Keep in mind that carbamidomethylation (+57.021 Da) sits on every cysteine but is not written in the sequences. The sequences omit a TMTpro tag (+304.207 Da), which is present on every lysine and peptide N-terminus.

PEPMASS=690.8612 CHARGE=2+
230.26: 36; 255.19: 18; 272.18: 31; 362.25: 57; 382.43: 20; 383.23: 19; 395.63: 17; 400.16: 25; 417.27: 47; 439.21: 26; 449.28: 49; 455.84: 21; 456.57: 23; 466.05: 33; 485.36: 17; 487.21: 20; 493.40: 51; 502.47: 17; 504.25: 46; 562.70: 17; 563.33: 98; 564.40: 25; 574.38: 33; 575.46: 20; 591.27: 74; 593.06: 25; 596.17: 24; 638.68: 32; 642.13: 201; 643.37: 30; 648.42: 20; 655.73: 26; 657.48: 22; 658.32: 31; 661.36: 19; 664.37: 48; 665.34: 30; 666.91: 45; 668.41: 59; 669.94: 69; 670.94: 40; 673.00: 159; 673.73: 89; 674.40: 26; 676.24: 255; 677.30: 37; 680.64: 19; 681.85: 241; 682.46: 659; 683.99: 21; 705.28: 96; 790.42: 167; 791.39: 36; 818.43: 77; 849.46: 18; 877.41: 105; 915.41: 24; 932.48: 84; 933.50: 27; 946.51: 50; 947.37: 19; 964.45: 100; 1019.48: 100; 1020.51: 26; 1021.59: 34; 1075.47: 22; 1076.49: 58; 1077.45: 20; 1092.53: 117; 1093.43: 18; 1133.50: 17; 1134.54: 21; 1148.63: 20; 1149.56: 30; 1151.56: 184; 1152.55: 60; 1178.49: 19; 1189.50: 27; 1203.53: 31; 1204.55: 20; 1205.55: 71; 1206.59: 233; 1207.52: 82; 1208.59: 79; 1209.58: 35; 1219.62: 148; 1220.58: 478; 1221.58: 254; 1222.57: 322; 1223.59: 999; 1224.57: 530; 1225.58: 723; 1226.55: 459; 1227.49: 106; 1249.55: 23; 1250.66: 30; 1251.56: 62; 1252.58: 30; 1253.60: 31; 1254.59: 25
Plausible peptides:
1. GSNLNSSGANR | confident, 99%
PTMs: only the fixed ones
Precursor error: +0.0 ppm
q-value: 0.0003
From protein: Ubinuclein-2 (UBN2, Q6ZU65)
Precursor neutral mass: 1379.708 Da
Labelled peaks:
- y4, 417.27
- y5, 504.25
- y6, 591.27
- y7, 705.28
- y8, 818.43
- y9, 932.48
- y10, 1019.48
- b1, 362.25
- b2, 449.28
- b3, 563.33
- b4, 676.24
- b5, 790.42
- b6, 877.41
- b7, 964.45
- b8, 1021.59
- b9, 1092.53
- b10, 1206.59
- y2-NH3, 272.18
- y4-NH3, 400.16
- y5-NH3, 487.21
- y9-NH3, 915.41
- b4-H2O, 658.32
- b7-H2O, 946.51
- b9-NH3, 1075.47
- b10-NH3, 1189.50
- prec-H2O++, 681.85
- b3 isotope, 564.40
- b4 isotope, 677.30
- b5 isotope, 791.39
- y9 isotope, 933.50
- y10 isotope, 1020.51
- b9 isotope, 1093.43
- b10 isotope, 1207.52

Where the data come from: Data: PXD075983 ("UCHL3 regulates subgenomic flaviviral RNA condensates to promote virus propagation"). Sample source (organism): Homo sapiens. Recorded for this sample: strain: HEK293; material: streptavidin pulldown of cell lysate; extract: biotinylated proteins (BASU proximity labelling, streptavidin enrichment); mixed conditions: ZIKV sfRNA-BoxB or control RNA motif, Zika virus or mock infection. Enzyme used for proteolysis: trypsin. Fragmentation: CID; instrument: Q Exactive HF. The fragment scans are low resolution (about ±0.5 m/z).